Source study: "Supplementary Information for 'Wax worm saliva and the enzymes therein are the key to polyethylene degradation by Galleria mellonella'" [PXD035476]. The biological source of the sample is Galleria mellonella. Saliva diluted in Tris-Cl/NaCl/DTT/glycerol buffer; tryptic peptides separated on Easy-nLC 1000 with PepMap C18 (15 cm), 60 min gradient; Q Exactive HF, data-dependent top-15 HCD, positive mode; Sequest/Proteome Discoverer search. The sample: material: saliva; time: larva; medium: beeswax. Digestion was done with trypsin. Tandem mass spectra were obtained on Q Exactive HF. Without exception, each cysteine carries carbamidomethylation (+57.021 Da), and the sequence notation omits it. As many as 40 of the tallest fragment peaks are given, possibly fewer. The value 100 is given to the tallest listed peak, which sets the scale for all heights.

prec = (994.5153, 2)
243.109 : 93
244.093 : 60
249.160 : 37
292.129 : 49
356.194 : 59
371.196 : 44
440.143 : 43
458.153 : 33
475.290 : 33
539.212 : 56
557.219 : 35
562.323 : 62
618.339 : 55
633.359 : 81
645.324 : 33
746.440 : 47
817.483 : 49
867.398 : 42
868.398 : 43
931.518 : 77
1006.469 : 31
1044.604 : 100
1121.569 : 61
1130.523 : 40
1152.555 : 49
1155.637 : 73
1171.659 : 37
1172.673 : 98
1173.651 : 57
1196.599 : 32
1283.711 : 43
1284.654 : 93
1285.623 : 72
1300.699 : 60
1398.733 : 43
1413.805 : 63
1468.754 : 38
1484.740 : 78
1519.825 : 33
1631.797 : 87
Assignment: EGSDSVLQQLNALASSLQK, probability 90%
Modifications: none
Elemental formula: C83H142N24O32
Bonds covered: 10 of 18
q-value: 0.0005
Order taken from the database: E1-V6, S16-K19
Assignments: internal-QLN 356.194, b5-H2O 458.153, y4 475.290, b6-H2O 557.219, y5 562.323, y6 633.359, y7 746.440, y8 817.483, y9 931.518, y10 1044.604, y11-NH3 1155.637, y11 1172.673, y12-NH3 1283.711, y12 1300.699, y13 1413.805